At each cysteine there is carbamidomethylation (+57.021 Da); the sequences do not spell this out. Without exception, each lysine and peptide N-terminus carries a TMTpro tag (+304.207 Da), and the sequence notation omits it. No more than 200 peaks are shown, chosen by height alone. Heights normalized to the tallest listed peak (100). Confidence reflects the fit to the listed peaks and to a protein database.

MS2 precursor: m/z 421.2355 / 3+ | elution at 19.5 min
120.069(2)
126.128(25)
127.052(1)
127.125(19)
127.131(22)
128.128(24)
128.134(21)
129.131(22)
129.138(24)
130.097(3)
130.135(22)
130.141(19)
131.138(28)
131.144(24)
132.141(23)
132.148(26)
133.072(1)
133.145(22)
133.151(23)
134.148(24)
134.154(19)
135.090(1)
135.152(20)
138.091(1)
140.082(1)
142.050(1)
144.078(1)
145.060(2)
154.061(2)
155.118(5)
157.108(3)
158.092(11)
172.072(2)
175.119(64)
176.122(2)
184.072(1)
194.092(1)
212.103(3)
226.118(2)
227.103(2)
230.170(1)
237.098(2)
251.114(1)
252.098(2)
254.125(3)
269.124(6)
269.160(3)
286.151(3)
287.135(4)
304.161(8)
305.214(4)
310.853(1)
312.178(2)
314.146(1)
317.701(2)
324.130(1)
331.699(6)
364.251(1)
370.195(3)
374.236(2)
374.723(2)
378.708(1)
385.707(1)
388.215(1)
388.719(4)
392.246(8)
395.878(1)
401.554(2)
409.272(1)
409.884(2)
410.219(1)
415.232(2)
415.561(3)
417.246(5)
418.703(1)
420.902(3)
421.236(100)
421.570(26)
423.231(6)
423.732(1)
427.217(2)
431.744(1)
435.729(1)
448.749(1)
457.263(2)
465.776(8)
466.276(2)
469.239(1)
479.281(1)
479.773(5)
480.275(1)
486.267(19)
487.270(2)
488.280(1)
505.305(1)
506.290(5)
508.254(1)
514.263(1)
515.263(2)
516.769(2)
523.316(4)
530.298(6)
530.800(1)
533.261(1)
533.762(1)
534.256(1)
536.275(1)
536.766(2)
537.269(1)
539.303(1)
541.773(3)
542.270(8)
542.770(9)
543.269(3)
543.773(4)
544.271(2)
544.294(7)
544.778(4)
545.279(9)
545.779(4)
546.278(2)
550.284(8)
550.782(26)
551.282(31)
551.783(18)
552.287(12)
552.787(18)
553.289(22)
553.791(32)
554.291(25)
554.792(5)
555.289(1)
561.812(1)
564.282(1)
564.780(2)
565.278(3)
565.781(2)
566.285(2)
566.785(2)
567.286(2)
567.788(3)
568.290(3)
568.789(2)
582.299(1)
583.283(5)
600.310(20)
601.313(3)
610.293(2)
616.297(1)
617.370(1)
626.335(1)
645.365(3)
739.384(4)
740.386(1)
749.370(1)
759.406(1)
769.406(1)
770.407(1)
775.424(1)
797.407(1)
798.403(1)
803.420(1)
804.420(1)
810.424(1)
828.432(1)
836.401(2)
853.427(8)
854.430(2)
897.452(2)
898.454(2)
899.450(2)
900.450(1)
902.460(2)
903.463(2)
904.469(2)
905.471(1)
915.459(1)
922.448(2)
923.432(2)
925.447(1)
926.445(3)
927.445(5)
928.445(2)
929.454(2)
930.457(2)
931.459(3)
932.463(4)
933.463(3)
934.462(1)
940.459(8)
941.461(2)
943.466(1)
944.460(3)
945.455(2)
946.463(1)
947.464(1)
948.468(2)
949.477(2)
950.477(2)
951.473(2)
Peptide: SNRNS[Dehydrated]IER, probability 90%
Modifications: dehydration on S5 | Elemental formula: C45[13C]7H89N17[15N]2O17 | Theoretical neutral mass: 1260.6859 Da | Mass error: -1.0 ppm | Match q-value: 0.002 | Precursor neutral mass: 1260.685 Da | Residues whose order the peaks leave open: none
Identified fragments: p 3+ = 421.236 | y1 = 175.119 | tag reporter = 131.138 | tag reporter = 132.148 | p 3+ 13C = 421.570 | tag reporter = 126.128 | tag reporter = 134.148 | tag reporter = 128.128 | tag reporter = 129.138 | tag reporter = 131.144 | tag reporter = 133.151 | tag reporter = 132.141 | tag reporter = 133.145 | tag reporter = 129.131 | tag reporter = 130.135 | tag reporter = 127.131 | tag reporter = 128.134 | y5 = 600.310 | tag reporter = 135.152 | tag reporter = 130.141 | tag reporter = 127.125 | tag reporter = 134.154 | y4 = 486.267 | y1-NH3 = 158.092 | b1 = 392.246 | y2 = 304.161 | y7-NH3 = 853.427 | b7 2+ = 544.294 | b5 2+ = 423.231 | b3 2+ = 331.699 | y5-NH3 = 583.283 | b2 = 506.290 | b6 2+ = 479.773 | y3 = 417.246 | b4 2+ = 388.719 | y6-NH3 = 739.384 | y2-NH3 = 287.135 | cleaved tag = 305.214 | p-NH3 3+ = 415.561 | b3-NH3 = 645.365 | y5 13C = 601.313 | y6-NH3 2+ = 370.195 | y2-H2O = 286.151 | y1-H2O = 157.108 | p-H2O 3+ = 415.232 | y4 13C = 487.270 | y7-NH3 13C = 854.430 | y1 13C = 176.122 | y7-NH3 2+ = 427.217 | b4-NH3 = 759.406 | y6 2+ = 378.708 | b5-NH3 = 828.432 | y7 2+ = 435.729 | b5 2+ 13C = 423.732 | b6 2+ 13C = 480.275 | y6-NH3 13C = 740.386 | a1 = 364.251 | y4-NH3 = 469.239 | y5-H2O = 582.299 | b2-H2O = 488.280

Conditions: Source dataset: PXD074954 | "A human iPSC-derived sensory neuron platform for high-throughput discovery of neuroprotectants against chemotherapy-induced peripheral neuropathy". Source species: Homo sapiens. Sample details: run type: fraction series; extract: Fe-NTA phosphopeptide enrichment; fraction: 19. Enzyme: trypsin. Which instrument and fragmentation? Orbitrap Ascend and HCD.